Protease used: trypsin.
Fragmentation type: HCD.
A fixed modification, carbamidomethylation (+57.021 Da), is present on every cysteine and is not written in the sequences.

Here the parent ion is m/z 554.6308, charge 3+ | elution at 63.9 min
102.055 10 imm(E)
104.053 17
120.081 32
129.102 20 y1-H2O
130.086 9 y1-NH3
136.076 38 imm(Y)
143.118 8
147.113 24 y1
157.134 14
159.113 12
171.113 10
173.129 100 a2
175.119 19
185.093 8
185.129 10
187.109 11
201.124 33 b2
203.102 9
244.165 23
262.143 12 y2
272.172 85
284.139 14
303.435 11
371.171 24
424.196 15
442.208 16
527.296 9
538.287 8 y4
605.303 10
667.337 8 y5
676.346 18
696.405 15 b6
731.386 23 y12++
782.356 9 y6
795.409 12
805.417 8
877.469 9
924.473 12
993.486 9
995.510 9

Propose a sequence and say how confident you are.
SLIRPELADELYDK, probability 0.99

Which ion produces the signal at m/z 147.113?
m/z 147.113 = y1; the last residue (K), charge 1+.

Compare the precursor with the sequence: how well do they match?
That is an error of +2.0 ppm, since the calculated m/z is 554.6297.

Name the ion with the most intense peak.
The peak at m/z 173.129 comes from a2, that is, the first 2 residues (SL), charge 1+, minus CO.

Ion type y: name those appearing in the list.
y1, y2, y4, y5, y6 and y12.